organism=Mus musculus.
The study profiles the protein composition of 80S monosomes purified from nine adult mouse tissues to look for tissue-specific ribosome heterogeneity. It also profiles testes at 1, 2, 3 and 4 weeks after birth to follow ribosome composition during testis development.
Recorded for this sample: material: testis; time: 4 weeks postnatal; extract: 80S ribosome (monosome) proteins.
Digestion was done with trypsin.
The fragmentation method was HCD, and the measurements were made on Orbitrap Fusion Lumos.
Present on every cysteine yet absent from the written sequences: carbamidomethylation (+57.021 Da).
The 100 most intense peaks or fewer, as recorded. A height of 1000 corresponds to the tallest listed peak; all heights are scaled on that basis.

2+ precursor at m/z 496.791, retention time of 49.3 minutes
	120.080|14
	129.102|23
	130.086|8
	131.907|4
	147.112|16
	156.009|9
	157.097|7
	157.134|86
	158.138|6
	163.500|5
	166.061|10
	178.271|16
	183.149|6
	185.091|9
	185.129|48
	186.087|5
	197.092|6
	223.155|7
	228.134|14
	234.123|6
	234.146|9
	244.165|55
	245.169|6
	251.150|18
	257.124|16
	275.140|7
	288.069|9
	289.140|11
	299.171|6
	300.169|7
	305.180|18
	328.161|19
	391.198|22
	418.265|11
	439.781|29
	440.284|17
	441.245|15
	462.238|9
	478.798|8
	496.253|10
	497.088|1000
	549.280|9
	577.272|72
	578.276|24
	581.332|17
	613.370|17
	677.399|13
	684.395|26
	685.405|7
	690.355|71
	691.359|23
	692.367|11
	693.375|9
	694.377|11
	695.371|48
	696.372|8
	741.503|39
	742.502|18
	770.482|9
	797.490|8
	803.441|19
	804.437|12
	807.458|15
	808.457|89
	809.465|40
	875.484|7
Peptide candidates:
- AILNYIASK: 0.99
Chemical formula: C46H77N11O13
Share of listed intensity explained: 21%
Bonds covered: 7 of 8
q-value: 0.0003
Protein match: Glutathione S-transferase A3 (Gsta3, P30115)
Interpreted peaks: y1 at 147.112 | y2 at 234.146 | y3 at 305.180 | y4 at 418.265 | y5 at 581.332 | y6 at 695.371 | y7 at 808.457 | b2 at 185.129 | y1-H2O at 129.102 | y1-NH3 at 130.086 | a2 at 157.134 | int(LNY) at 391.198 | int(NYIA) at 462.238 | a2 13C at 158.138 | y6 13C at 696.372 | y7 13C at 809.465